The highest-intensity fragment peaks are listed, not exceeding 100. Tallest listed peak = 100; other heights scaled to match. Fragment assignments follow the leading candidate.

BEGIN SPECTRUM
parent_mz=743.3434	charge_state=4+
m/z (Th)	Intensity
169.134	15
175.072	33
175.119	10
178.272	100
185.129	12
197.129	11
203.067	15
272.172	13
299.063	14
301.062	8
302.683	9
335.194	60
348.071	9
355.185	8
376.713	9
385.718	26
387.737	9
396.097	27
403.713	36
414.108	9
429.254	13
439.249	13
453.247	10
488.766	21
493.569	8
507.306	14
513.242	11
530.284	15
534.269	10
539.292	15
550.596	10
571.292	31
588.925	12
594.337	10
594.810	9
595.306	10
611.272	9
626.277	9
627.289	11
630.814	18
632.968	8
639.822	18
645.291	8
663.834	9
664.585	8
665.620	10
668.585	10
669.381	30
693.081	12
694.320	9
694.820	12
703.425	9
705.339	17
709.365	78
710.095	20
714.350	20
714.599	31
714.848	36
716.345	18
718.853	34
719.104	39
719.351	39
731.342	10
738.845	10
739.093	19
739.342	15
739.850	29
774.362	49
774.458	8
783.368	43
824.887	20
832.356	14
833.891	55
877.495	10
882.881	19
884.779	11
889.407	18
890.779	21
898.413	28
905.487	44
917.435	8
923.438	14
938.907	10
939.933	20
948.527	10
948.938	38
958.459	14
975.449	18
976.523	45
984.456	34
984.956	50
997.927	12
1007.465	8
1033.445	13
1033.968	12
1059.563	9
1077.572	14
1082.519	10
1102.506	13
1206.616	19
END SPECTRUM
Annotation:
- 169.134: internal PV-CO
- 175.072: a2+
- 175.119: y1+
- 197.129: internal PV
- 203.067: b2+
- 272.172: y2+
- 335.194: y6++
- 355.185: b7++
- 376.713: y7-H2O++
- 385.718: y7++
- 403.713: b8++
- 453.247: b9++
- 488.766: b10++
- 507.306: internal PGRPV
- 513.242: b5+
- 530.284: b11-H2O++
- 534.269: y10-NH3++
- 539.292: b11++
- 571.292: y11++
- 588.925: y16+++
- 594.810: b12-H2O++
- 595.306: b12-H2O++ isotope
- 630.814: y12-H2O++
- 639.822: y12++
- 665.620: y18+++
- 669.381: y6+
- 705.339: y13++
- 709.365: b7+
- 714.599: y27++++
- 714.848: y27++++ isotope
- 718.853: precursor-H3PO4++++
- 719.104: precursor-H3PO4++++ isotope
- 719.351: precursor-H3PO4++++ 2nd isotope
- 738.845: precursor-H2O++++
- 739.093: precursor-NH3++++
- 739.342: precursor-NH3++++ isotope
- 739.850: y14-H3PO4++
- 783.368: y15-H3PO4++
- 832.356: y15++
- 833.891: y16-H3PO4++
- 877.495: a9+
- 882.881: y16++
- 898.413: y17-H3PO4++
- 905.487: b9+
- 923.438: y26+++
- 948.527: a10+
- 948.938: y18-H3PO4++
- 976.523: b10+
- 984.456: y19-H3PO4++
- 984.956: y19-H3PO4++ isotope
- 997.927: y18++
- 1033.445: y19++
- 1059.563: b11-H2O+
- 1077.572: b11+
- 1082.519: y21-H3PO4++
- 1102.506: b22-H3PO4++
- 1206.616: b12+
Top hit: DSPGRPVPVATETSS[Phospho]MHGANETPSGRPR
Confidence in the match: fairly high, 85%
Other possibilities: DSPGRPVPVATETS[Phospho]SMHGANETPSGRPR (very low, 5%)
Too few site-determining ions to place the modification firmly.
Modifications: phosphorylation on S15
Molecular formula: C118H193N40O46PS
Bond coverage: 17 of 27
Precursor neutral mass: 2969.344 Da
Order not fixed by the main ion series: P3-R5, P6-V7, S14-S15, G18-E21, P23-R26

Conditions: Species in the dataset: Saccharomyces cerevisiae and Homo sapiens. The sample: extract: phosphopeptides (Fe(III)-IMAC enrichment). MS/MS acquired on Orbitrap Fusion Lumos.